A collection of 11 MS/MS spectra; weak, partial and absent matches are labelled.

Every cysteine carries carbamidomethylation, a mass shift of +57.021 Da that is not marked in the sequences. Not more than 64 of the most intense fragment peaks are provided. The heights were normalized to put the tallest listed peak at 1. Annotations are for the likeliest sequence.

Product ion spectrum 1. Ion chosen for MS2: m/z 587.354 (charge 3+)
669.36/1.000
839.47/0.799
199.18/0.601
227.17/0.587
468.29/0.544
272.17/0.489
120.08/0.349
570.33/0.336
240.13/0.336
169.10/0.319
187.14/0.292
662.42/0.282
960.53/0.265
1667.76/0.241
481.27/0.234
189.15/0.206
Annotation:
669.36 y_6
839.47 y_8
199.18 a_2
227.17 b_2
468.29 y_4
272.17 y_2
240.13 internal-PAA
169.10 internal-PA
662.42 b_7-H2O
481.27 internal-PAALQ
Best match: IITIPAALQGISNPVPR
ID confidence: 0.90

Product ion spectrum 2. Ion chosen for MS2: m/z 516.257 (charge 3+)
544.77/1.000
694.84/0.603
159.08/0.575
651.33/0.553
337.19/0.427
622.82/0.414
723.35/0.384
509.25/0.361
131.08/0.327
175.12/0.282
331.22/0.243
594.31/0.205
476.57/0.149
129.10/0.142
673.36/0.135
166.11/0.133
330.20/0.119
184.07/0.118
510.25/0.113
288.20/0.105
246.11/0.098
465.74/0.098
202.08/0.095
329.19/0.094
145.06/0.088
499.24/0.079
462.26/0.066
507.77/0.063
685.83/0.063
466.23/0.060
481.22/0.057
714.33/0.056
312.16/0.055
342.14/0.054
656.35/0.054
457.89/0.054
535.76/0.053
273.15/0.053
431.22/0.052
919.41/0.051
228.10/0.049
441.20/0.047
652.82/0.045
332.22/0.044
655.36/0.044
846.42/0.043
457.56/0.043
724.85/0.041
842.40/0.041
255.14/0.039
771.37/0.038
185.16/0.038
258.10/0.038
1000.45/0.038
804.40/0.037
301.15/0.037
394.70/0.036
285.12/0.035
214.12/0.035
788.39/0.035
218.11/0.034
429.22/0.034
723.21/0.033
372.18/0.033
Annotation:
544.77 y_11²⁺
694.84 y_15²⁺
159.08 b_2
651.33 y_14²⁺
337.19 y_6²⁺
622.82 y_13²⁺
723.35 y_16²⁺
509.25 y_10²⁺
131.08 a_2
175.12 y_1
331.22 y_2
594.31 y_12²⁺
673.36 y_6
166.11 y_2²⁺
184.07 internal-GSG-H2O
510.25 p-H2O³⁺
246.11 b_3
465.74 y_9²⁺
202.08 internal-GSG
145.06 internal-GS
685.83 y_15-H2O²⁺
342.14 b_5-H2O
656.35 y_6-NH3
228.10 b_3-H2O
441.20 b_6-H2O
655.36 y_6-H2O
842.40 y_8-NH3
771.37 y_7-NH3
258.10 internal-AAD
301.15 internal-SGGV
394.70 y_7²⁺
285.12 b_4-H2O
214.12 internal-GGV
218.11 a_3
429.22 y_3-NH3
Best match: TGSGGVASAADAGVDRR
ID confidence: 0.99

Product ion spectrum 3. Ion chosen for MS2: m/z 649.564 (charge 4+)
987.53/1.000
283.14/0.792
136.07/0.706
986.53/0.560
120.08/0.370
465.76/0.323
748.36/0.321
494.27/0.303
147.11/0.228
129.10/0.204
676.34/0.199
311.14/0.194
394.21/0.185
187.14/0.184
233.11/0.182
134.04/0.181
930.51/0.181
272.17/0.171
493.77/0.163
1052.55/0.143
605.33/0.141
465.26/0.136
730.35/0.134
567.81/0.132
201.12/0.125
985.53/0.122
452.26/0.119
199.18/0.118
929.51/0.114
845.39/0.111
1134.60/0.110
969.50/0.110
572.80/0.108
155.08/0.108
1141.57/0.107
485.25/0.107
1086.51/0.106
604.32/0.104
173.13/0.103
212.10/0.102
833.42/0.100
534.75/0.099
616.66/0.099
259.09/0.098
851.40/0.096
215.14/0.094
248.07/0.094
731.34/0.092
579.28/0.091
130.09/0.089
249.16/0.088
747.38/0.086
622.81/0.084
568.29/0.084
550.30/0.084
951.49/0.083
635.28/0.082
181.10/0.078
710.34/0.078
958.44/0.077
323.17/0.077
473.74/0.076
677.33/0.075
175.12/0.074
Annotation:
136.07 immonium Y
748.36 b_8
233.11 y_2
134.04 y_1
730.35 b_8-H2O
1141.57 b_13
731.34 b_8-NH3
249.16 a_2
677.33 b_7
Best match: LYQSAGGAPPGAAPGGAAGGAGGPTIEEVD
ID confidence: 0.60

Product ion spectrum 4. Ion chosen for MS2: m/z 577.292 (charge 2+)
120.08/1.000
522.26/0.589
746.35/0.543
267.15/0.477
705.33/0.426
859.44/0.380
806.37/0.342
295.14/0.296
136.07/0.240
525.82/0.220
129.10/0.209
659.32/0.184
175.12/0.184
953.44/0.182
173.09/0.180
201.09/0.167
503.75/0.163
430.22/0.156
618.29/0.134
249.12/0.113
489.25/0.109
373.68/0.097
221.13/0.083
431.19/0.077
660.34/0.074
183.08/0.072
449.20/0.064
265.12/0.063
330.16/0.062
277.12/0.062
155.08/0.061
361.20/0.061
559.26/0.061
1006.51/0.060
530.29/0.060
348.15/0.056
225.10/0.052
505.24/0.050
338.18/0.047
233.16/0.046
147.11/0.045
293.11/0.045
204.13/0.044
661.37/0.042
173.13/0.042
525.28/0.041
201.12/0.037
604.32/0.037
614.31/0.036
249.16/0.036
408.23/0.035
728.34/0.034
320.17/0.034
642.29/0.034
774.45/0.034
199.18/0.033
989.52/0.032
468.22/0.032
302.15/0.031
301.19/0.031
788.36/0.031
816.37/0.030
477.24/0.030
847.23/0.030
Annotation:
120.08 immonium F
522.26 y_4
746.35 y_6
267.15 a_2
859.44 y_7
295.14 b_2
136.07 immonium Y
659.32 y_5
175.12 y_1
503.75 y_8²⁺
430.22 y_7²⁺
373.68 y_6²⁺
330.16 y_5²⁺
1006.51 y_8
348.15 internal-PSY
225.10 internal-SH
505.24 y_4-NH3
338.18 y_2
173.13 internal-IS-CO
201.12 internal-IS
614.31 b_5-H2O
408.23 b_3
728.34 y_6-H2O
320.17 y_2-H2O
Best match: FFISHPSYR
ID confidence: 0.99

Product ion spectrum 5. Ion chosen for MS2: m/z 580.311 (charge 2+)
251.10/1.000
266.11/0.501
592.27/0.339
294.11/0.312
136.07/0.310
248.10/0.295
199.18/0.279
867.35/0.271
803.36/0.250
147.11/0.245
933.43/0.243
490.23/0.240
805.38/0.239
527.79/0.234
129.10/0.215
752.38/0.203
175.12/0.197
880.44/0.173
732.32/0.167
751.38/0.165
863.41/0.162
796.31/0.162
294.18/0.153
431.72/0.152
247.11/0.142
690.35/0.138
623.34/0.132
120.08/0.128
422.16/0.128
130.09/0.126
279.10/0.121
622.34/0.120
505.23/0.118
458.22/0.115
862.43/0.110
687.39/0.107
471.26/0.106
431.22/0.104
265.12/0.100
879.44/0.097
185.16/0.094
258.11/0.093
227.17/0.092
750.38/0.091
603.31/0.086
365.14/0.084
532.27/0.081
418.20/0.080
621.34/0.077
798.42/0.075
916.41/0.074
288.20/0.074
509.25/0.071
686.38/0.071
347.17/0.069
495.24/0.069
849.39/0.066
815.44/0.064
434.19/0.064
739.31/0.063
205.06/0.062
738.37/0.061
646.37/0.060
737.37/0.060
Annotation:
199.18 a_2
933.43 y_9
490.23 y_5
805.38 y_8
175.12 y_1
880.44 b_9-H2O
690.35 y_7
458.22 y_9-H2O²⁺
227.17 b_2
603.31 y_6
916.41 y_9-NH3
Best match: LLQDSLGGNSR
ID confidence: 0.90

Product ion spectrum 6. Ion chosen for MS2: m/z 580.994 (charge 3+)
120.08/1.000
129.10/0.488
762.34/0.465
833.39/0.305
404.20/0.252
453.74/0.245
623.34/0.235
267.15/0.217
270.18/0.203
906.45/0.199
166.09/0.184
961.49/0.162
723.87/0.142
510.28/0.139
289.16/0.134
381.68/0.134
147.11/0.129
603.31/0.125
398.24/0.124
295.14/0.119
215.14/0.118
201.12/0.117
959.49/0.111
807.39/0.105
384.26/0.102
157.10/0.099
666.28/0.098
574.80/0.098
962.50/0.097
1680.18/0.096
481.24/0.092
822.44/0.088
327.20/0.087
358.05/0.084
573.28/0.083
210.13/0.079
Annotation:
120.08 immonium F
129.10 a_2
762.34 y_7
833.39 y_8
270.18 b_3
961.49 y_9
289.16 y_2
381.68 y_7²⁺
398.24 b_4
157.10 b_2
481.24 y_9²⁺
327.20 internal-QVV
Best match: VGLQVVAIKAPGFGDNR
ID confidence: 0.90

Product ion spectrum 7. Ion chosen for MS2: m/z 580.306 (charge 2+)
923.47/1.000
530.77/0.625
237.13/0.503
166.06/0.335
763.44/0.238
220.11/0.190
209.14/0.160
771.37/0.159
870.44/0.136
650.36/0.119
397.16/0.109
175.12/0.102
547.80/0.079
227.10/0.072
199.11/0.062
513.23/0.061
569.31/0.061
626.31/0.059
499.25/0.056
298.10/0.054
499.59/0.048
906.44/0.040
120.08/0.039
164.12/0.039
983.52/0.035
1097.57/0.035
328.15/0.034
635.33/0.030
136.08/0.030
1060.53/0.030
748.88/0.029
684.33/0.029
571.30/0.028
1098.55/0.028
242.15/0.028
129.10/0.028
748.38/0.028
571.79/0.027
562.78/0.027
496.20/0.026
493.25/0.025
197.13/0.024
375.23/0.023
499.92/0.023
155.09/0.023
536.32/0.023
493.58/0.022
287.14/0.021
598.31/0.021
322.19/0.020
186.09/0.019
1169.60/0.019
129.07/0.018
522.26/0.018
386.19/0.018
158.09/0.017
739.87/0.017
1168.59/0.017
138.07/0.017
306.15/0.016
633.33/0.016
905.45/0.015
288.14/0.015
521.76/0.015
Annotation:
923.47 y_7
530.77 y_8²⁺
237.13 b_2
763.44 y_6
209.14 a_2
650.36 y_5
397.16 b_3
175.12 y_1
298.10 internal-HC
906.44 y_7-NH3
120.08 immonium F
1060.53 y_8
571.30 p-H2O²⁺
571.79 p-NH3²⁺
536.32 y_4
322.19 y_2
522.26 y_8-NH3²⁺
158.09 y_1-NH3
905.45 y_7-H2O
521.76 y_8-H2O²⁺
Best match: VHCLNTLFR
ID confidence: 0.99

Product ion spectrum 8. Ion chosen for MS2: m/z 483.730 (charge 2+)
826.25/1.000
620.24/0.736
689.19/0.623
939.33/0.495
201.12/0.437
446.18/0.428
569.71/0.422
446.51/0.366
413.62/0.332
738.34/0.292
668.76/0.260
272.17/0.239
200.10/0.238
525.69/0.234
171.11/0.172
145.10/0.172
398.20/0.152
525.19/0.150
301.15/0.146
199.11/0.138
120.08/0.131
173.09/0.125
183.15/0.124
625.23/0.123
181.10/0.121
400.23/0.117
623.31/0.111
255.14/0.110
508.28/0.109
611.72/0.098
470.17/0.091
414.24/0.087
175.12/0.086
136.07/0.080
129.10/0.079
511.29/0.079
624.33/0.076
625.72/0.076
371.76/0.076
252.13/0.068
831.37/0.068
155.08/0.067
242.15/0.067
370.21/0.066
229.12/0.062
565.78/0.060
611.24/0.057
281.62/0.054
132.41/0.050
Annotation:
201.12 a_2
738.34 y_6
120.08 immonium F
623.31 y_5
508.28 y_4
175.12 y_1
229.12 b_2
Best match: DLDDSFVR
ID confidence: 0.90

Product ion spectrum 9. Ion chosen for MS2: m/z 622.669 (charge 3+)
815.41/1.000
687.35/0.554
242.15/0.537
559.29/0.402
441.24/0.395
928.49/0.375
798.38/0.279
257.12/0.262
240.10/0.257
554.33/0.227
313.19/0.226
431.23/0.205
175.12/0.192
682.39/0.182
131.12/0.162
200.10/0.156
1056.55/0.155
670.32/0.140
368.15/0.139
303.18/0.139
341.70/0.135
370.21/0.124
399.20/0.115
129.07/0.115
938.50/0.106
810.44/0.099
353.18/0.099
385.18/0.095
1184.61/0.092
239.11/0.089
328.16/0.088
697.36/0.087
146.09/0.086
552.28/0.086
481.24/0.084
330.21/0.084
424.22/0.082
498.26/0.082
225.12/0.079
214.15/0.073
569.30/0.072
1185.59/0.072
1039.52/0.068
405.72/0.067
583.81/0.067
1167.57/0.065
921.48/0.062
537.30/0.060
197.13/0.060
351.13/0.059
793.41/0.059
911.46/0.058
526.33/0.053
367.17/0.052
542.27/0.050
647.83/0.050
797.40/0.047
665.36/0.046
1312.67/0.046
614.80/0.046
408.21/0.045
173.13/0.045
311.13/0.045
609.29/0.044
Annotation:
815.41 y_6
687.35 y_5
242.15 b_2
559.29 y_4
441.24 b_4
928.49 y_7
798.38 y_6-NH3
257.12 internal-QQ
554.33 b_5
313.19 b_3
431.23 y_3
175.12 y_1
682.39 b_6
200.10 internal-QA
1056.55 y_8
670.32 y_5-NH3
303.18 y_2
370.21 internal-QIQ
938.50 b_8
810.44 b_7
385.18 internal-QQQ
1184.61 y_9
328.16 internal-QAQ
424.22 b_4-NH3
498.26 internal-QIQQ
225.12 b_2-NH3
214.15 a_2
1039.52 y_8-NH3
1167.57 y_9-NH3
921.48 b_8-NH3
537.30 b_5-NH3
793.41 b_7-NH3
911.46 y_7-NH3
526.33 a_5
542.27 y_4-NH3
665.36 b_6-NH3
1312.67 y_10
408.21 y_6²⁺
Best match: IQAQIQQQIQQQQQR
ID confidence: 0.99

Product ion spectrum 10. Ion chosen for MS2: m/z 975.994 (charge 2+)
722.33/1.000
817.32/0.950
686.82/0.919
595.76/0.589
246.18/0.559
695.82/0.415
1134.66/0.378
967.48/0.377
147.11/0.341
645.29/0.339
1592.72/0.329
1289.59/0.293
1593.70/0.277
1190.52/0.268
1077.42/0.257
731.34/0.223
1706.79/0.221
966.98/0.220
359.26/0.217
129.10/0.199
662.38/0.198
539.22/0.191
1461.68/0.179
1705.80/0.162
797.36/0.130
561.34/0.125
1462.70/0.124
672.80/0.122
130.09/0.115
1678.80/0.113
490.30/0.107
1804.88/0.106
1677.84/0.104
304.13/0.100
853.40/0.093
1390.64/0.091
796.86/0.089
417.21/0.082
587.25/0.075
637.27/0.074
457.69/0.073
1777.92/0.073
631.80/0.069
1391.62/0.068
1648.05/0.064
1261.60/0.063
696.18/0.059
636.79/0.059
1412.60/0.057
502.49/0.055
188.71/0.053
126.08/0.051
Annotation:
722.33 b_13-H2O²⁺
817.32 b_7
686.82 b_12-H2O²⁺
595.76 b_10²⁺
246.18 y_2
695.82 b_12²⁺
1134.66 y_10
967.48 p-NH3²⁺
147.11 y_1
645.29 b_11²⁺
1592.72 b_14
1289.59 b_11
1190.52 b_10
1077.42 b_9
731.34 b_13²⁺
1706.79 b_15 isotope
966.98 p-H2O²⁺
359.26 y_3
129.10 y_1-H2O
662.38 y_6
539.22 b_9²⁺
1461.68 b_13
1705.80 b_15
797.36 b_14²⁺ isotope
561.34 y_5
130.09 y_1-NH3
490.30 y_4
1804.88 b_16
304.13 internal-TAM
853.40 b_15²⁺
1390.64 b_12
796.86 b_14²⁺
417.21 internal-TAMI
587.25 b_10-NH3²⁺
457.69 b_8²⁺
1261.60 a_11
636.79 b_11-NH3²⁺
Best match: RPSSNCDPYLVTAMIVK
ID confidence: 0.99

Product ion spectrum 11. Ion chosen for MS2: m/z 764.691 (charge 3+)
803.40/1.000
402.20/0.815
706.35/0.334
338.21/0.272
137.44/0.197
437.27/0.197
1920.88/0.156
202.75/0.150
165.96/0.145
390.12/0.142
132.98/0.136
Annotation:
803.40 y_7
402.20 y_7²⁺
706.35 y_6
338.21 b_3
437.27 b_4
Best match: (pyro)-QLIVACNKM(ox)DSTEPPFSEAR
ID confidence: 0.60

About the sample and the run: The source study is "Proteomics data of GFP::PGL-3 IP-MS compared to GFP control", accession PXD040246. The sample material stems from Caenorhabditis elegans. Recorded for this sample: material: embryos; treatment: heat stress (26 °C); extract: GFP-Trap immunoprecipitation. The protease here was trypsin. Instrument: Orbitrap Exploris 480; fragmentation: HCD.